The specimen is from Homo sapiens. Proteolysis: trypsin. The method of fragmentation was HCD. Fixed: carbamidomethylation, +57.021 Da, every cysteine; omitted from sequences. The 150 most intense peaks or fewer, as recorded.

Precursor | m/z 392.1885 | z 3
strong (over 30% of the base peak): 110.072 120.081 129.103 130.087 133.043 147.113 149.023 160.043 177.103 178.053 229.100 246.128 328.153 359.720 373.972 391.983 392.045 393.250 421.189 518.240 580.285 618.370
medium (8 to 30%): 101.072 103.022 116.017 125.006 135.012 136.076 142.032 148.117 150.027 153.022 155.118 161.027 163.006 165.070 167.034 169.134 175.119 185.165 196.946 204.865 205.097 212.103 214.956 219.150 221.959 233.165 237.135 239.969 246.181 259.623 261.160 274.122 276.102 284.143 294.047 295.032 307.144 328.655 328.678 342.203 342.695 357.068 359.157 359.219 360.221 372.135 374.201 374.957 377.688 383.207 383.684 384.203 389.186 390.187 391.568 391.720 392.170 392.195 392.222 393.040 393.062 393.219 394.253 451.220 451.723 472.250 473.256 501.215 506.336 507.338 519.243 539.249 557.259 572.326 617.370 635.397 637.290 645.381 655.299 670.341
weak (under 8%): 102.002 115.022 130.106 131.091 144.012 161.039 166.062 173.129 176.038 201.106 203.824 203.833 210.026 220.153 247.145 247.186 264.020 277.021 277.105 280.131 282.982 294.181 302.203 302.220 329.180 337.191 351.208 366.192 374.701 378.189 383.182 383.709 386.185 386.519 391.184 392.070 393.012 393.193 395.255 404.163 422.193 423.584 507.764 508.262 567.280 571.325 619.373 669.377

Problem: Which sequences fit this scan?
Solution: CLFVHPNCK (high)

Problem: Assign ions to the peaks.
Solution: 518.240 y4 | 120.081 F immonium | 110.072 H immonium | 147.113 y1 | 246.128 a2 | 129.103 y1-H2O | 328.153 y5 2+ | 130.087 y1-NH3 | 133.043 a1 | 421.189 b3 | 259.623 y4 2+ | 451.220 y7 2+ | 384.203 internal FVH | 519.243 y4 isotope | 307.144 y2 | 148.117 y1 isotope | 377.688 b6 2+ | 655.299 y5 | 274.122 b2 | 328.655 y5 2+ isotope | 451.723 y7 2+ isotope | 372.135 internal PNC | 501.215 y4-NH3 | 507.764 y8 2+ | 378.189 b6 2+ isotope | 130.106 y1-H2O isotope | 131.091 y1-NH3 isotope | 386.519 parent-H2O 3+ isotope | 422.193 b3 isotope | 404.163 y3-NH3 | 508.262 y8 2+ isotope | 386.185 parent-H2O 3+

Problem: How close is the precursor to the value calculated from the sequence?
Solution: By calculation the m/z is 392.1880, which means an error of +1.1 ppm.

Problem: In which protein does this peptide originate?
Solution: Zinc finger CCCH domain-containing protein 14 (ZC3H14, Q6PJT7), residues 634 to 642.

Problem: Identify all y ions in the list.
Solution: y1, y2, y4, y5, y7 and y8.